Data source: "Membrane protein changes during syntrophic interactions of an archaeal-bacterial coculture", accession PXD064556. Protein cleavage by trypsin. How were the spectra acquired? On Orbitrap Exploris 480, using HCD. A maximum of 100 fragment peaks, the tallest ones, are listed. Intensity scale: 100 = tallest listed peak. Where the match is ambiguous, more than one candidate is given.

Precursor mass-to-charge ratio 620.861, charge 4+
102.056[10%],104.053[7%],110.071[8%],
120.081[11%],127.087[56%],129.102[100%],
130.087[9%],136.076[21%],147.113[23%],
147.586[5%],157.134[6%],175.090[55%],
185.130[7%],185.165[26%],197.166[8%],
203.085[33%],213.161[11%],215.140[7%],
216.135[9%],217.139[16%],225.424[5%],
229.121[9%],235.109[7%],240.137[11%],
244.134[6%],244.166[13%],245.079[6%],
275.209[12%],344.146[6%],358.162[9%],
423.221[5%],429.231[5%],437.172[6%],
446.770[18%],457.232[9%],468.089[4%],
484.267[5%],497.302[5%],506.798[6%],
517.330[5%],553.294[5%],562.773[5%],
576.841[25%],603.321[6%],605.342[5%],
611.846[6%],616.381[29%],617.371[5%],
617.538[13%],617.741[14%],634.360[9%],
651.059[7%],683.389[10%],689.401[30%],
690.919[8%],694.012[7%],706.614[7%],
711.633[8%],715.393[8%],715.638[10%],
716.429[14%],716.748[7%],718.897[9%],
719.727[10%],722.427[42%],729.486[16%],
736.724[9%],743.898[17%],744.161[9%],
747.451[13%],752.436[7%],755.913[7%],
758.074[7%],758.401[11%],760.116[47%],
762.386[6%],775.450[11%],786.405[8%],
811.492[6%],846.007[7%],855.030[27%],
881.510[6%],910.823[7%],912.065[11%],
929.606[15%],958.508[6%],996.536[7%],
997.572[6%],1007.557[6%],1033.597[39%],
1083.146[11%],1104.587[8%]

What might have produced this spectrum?
AMIVDEISKILNSHSLLVLEKK, very strong, 99%

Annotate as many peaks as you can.
y1 = 147.113, y2 = 275.209, y4 = 517.330, y6 = 729.486, y8 = 929.606, y11^2+ = 634.360, y12^2+ = 690.919, y13^2+ = 747.451, y14^2+ = 811.492, y15^2+ = 855.030, y17^3+ = 651.059, y18^2+ = 1033.597, y18^3+ = 689.401, y19^2+ = 1083.146, y19^3+ = 722.427, y20^3+ = 760.116, b2 = 203.085, y1-H2O = 129.102, y1-NH3 = 130.087, y15-H2O^2+ = 846.007, a2 = 175.090, internal VDE = 344.146, internal DEI = 358.162, internal IVDE = 457.232, immonium E = 102.056, immonium M = 104.053, immonium H = 110.071

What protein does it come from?
Putative HTH-type transcriptional regulatory protein MMP0678 (MMP0678, Q6LZF1, Methanococcus maripaludis), residues 269 to 290.

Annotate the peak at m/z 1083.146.
At m/z 1083.146 the ion is y19^2+, which denotes the last 19 residues (VDEISKILNSHSLLVLEKK), charge 2+.